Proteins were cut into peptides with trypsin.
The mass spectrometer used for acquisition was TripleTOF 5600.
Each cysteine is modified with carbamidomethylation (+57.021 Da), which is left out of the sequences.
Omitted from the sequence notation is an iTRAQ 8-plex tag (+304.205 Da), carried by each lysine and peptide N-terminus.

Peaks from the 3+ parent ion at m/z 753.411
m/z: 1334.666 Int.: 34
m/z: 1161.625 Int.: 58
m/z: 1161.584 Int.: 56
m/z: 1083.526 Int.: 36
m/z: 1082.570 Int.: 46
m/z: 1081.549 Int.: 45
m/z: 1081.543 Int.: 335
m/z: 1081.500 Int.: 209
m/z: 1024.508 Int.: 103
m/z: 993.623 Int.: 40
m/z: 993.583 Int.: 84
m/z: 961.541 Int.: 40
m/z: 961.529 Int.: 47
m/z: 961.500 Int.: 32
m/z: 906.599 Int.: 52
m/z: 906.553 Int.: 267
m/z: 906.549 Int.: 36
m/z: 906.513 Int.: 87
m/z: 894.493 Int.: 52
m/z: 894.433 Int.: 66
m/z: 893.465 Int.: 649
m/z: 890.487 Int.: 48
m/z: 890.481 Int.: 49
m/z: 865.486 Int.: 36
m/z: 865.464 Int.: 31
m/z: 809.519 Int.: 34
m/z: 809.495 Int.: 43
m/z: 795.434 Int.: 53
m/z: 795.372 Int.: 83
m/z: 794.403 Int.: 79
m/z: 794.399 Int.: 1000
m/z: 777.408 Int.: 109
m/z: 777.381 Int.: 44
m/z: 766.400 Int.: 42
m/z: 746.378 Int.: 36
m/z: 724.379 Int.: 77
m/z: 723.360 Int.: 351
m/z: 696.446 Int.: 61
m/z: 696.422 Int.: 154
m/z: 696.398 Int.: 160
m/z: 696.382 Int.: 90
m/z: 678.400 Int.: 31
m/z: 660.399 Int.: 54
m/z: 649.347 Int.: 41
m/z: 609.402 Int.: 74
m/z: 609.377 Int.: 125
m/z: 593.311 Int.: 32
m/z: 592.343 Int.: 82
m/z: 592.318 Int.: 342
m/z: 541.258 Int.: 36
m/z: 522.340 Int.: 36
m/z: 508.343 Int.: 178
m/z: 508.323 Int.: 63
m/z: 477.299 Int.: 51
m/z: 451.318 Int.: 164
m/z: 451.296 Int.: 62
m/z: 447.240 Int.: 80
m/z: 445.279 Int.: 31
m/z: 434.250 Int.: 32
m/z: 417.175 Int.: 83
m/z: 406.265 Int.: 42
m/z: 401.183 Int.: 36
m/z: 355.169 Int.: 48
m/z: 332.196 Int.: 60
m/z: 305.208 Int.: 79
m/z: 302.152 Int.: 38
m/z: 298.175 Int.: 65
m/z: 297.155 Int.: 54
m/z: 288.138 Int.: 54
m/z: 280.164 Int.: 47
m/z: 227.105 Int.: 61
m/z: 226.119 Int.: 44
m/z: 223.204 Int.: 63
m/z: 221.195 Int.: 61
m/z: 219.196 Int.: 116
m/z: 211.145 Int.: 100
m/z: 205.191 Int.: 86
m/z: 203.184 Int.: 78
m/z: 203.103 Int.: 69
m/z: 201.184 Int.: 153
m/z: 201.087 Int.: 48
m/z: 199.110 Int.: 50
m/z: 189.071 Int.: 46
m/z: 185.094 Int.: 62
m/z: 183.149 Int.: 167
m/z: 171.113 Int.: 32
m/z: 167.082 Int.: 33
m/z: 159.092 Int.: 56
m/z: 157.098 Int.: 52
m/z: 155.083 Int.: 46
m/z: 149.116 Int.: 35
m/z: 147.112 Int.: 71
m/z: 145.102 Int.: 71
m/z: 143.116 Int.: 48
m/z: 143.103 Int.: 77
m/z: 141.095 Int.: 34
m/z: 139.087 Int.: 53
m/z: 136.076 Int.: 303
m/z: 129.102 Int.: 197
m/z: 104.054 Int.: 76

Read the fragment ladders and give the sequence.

In neutral form, the 3+ precursor at m/z 753.411 has a mass of 2257.211 Da.

We read the y series from the C-terminus, starting from water plus a proton (19.018):
y1 451.318: +432.300 = K(+304.21)
y2 508.343: +57.025 = G
y3 609.377: +101.034 = T
y4 696.422: +87.045 = S
y5 809.495: +113.073 = L/I
y6 906.553: +97.058 = P
y7 993.583: +87.030 = S
Remaining mass between the last y ion and MH+: 1264.64 = a gap (residues unknown)

The b ladder begins at 1.007 (a proton) and is read from the N-terminus:
b1 406.265: +405.258 = T with the terminal +304.21
b2 477.299: +71.034 = A
b3 592.318: +115.019 = D
b4 723.360: +131.042 = M
b5 794.403: +71.043 = A
b6 893.465: +99.062 = V
b7 1024.508: +131.043 = M
b8 1081.543: +57.035 = G

Given the precursor mass, the b ion at 1081.543 and the y ion at 993.583 break bonds that are 184.10 apart: a gap consistent with P + S

So far the sequence reads TADMAVMG[gap 184.10]SPLSTGK, with masses in place of the unread parts. L is written for L/I.

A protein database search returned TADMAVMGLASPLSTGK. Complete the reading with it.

LA weighs 184.121, for the gap of 184.10.
The whole peptide comes to 2257.227 Da, against 2257.211 measured.

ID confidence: 99%
Fragment matches: M immonium = 104.054 | int(SPL-H2O) = 280.164 | int(VMG) = 288.138 | int(SPL) = 298.175 | int(MAV) = 302.152 | b(1) = 406.265 | y(1) = 451.318 | b(2) = 477.299 | y(2) = 508.343 | b(3) = 592.318 | y(3) = 609.377 | y(4)-H2O = 678.400 | y(4) = 696.422 | b(4) = 723.360 | a(5) = 766.400 | b(5) = 794.403 | y(5) = 809.495 | b(6) = 893.465 | y(6) = 906.553 | y(7) = 993.583 | b(7) = 1024.508 | b(8) = 1081.543 | b(11)-H2O = 1334.666